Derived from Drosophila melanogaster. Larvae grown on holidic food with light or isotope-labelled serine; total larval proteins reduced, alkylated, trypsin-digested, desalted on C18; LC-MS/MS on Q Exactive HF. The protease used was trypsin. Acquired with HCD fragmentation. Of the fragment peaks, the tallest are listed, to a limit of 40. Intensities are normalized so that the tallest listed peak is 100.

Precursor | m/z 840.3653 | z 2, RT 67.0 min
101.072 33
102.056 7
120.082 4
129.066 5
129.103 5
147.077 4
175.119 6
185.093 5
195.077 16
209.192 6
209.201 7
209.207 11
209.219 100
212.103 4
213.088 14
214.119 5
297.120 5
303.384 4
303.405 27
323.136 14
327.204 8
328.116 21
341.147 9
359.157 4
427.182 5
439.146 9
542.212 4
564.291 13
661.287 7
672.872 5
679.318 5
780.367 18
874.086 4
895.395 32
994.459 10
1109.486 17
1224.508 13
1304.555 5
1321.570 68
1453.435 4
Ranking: {"ETQPDDVDTDNQFR": "99%"}
PTMs: none; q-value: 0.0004; Measured neutral mass: 1678.716 Da; Stretches of unproven order: E1-Q3, N11-F13
Ion assignments: {"imm(Q)": 101.07, "a1": 102.06, "imm(F)": 120.08, "y1": 175.12, "b2-H2O": 213.09, "PDD internal": 328.12, "b3-H2O": 341.15, "b3": 359.16, "PDDV internal": 427.18, "PDDVD internal": 542.21, "y4": 564.29, "y11 2+": 661.29, "y5": 679.32, "y6": 780.37, "y7": 895.40, "y8": 994.46, "y9": 1109.49, "y10": 1224.51, "y11-NH3": 1304.56, "y11": 1321.57}